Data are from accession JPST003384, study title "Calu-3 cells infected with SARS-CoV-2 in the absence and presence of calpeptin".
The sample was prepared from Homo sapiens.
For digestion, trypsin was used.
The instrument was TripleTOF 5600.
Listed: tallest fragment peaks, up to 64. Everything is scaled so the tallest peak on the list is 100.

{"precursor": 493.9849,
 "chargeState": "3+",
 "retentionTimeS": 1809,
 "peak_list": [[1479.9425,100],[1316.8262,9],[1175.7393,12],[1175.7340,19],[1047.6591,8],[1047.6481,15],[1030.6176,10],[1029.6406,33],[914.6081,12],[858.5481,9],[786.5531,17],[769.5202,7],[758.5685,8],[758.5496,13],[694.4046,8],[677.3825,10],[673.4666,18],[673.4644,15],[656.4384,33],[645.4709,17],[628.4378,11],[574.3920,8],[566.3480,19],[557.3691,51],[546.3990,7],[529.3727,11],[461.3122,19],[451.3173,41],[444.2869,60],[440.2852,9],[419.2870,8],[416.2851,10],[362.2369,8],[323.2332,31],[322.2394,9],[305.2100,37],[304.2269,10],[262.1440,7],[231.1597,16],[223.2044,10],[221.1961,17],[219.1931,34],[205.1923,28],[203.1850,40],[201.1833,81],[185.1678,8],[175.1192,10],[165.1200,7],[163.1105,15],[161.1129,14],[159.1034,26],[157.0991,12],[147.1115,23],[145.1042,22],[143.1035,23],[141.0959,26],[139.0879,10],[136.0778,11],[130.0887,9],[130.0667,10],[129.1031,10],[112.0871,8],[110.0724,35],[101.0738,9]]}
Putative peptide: [+304.2054]-RLVIQDK[+304.2054]
Assignment confidence: 99%
Mods: an iTRAQ 8-plex tag on the N-terminus and an iTRAQ 8-plex tag on K7
Calculated monoisotopic mass: 1478.9394 Da
Matched intensity: 37%
Bonds covered: 6 of 6
Precursor neutral mass: 1478.933 Da
Interpreted peaks:
y1 +K[+304.2054]: 451.3173
y2 +D: 566.3480
y3 +Q: 694.4046
b1 +[+304.2054]-R: 461.3122
b1^2+: 231.1597
b2 +L: 574.3920
b3 +V: 673.4666
b4 +I: 786.5531
b5 +Q: 914.6081
b6 +D: 1029.6406
y3-17: 677.3825
b2-17: 557.3691
b3-17: 656.4384
b4-17: 769.5202
a2: 546.3990
a3: 645.4709
p: 1479.9425
R-17 immonium: 112.0871
tag ion: 305.2100